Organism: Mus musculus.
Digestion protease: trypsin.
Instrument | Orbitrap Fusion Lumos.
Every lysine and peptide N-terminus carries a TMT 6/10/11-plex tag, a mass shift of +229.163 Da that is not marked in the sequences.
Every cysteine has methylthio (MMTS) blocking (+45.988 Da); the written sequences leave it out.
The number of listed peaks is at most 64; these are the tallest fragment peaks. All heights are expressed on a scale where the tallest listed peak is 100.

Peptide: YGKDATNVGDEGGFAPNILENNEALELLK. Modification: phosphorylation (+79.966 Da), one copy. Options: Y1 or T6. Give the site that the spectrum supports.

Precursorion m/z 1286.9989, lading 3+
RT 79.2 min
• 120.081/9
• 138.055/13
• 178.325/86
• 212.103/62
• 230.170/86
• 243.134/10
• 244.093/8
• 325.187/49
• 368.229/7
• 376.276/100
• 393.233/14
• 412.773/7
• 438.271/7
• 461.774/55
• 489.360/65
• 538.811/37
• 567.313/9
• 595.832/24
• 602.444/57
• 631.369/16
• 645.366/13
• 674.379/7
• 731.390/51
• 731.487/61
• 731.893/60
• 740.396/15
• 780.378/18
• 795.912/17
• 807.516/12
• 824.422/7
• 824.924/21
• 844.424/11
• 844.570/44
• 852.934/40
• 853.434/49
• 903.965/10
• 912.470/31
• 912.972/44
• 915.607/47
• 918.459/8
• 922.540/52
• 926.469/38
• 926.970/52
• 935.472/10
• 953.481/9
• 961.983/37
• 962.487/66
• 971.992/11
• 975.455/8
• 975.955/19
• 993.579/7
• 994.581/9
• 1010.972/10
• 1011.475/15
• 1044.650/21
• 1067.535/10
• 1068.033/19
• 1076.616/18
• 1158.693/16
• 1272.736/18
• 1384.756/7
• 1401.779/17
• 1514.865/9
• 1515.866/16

T6 accounts for b1 at 393.233, b4 2+ at 461.774 and b4 at 922.540, which Y1 cannot do. The modification resides on T6; written in full, YGKDAT(ph)NVGDEGGFAPNILENNEALELLK.

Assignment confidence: very strong, 99%
What each peak is: 376.276 y1, 230.170 tag ion, 962.487 b15-H3PO4 2+ isotope, 489.360 y2, 212.103 PN internal, 731.487 y4, 731.893 b10-H3PO4 2+ isotope, 602.444 y3, 461.774 b4 2+, 926.970 b14-H3PO4 2+ isotope, 922.540 b4, 731.390 b10-H3PO4 2+, 853.434 b13-H3PO4 2+ isotope, 325.187 PNI internal, 915.607 y6, 844.570 y5, 852.934 b13-H3PO4 2+, 926.469 b14-H3PO4 2+, 538.811 b6-H3PO4 2+, 961.983 b15-H3PO4 2+, 595.832 b7-H3PO4 2+, 1044.650 y7, 1068.033 b17-H3PO4 2+ isotope, 975.955 b14 2+ isotope, 1076.616 b6-H3PO4, 1272.736 y9, 780.378 b10 2+, 795.912 b11-H3PO4 2+, 1401.779 y10, 1158.693 y8, 1011.475 b15 2+ isotope, 393.233 b1, 645.366 b8-H3PO4 2+, 807.516 b3, 243.134 LE internal, 1010.972 b15 2+, 1067.535 b17-H3PO4 2+, 120.081 imm. F, 567.313 PNILE internal, 1514.865 y11, 975.455 b14 2+, 244.093 EN internal, 438.271 PNIL internal, 824.422 b12-H3PO4 2+, 1384.756 y10-NH3, 993.579 b5